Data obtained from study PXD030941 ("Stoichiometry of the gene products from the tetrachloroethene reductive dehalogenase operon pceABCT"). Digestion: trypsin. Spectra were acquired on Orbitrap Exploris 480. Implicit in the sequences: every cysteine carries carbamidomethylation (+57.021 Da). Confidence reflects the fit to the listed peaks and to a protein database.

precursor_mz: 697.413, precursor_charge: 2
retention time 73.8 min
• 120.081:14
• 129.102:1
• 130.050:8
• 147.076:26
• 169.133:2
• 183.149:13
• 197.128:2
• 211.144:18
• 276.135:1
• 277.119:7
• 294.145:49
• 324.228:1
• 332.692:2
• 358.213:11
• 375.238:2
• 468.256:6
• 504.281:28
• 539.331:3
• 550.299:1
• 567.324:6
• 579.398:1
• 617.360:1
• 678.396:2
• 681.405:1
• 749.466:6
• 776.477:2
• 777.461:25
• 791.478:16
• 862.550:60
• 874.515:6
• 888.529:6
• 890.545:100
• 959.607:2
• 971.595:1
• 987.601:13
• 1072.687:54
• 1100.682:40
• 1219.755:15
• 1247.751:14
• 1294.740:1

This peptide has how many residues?
The peptide is 12 residues long.

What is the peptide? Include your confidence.
VPDRVPLIPIFQ 99%

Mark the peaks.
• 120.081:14 [imm. F]
• 129.102:1 [?]
• 130.050:8 [y1-NH3]
• 147.076:26 [y1]
• 169.133:2 [a2]
• 183.149:13 [internal-PL-CO]
• 197.128:2 [b2]
• 211.144:18 [internal-PL]
• 276.135:1 [y2-H2O]
• 277.119:7 [y2-NH3]
• 294.145:49 [y2]
• 324.228:1 [internal-PLI]
• 332.692:2 [b6++]
• 358.213:11 [internal-PIF]
• 375.238:2 [?]
• 468.256:6 [b4]
• 504.281:28 [y4]
• 539.331:3 [a5]
• 550.299:1 [b5-NH3]
• 567.324:6 [b5]
• 579.398:1 [?]
• 617.360:1 [y5]
• 678.396:2 [internal-PDRVPL]
• 681.405:1 [?]
• 749.466:6 [a7]
• 776.477:2 [?]
• 777.461:25 [b7]
• 791.478:16 [?]
• 862.550:60 [a8]
• 874.515:6 [?]
• 888.529:6 [?]
• 890.545:100 [b8]
• 959.607:2 [a9]
• 971.595:1 [?]
• 987.601:13 [b9]
• 1072.687:54 [a10]
• 1100.682:40 [b10]
• 1219.755:15 [a11]
• 1247.751:14 [b11]
• 1294.740:1 [y11]

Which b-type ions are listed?
b2, b4, b5, b6, b7, b8, b9, b10 and b11.

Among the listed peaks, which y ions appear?
y1, y2, y4, y5 and y11.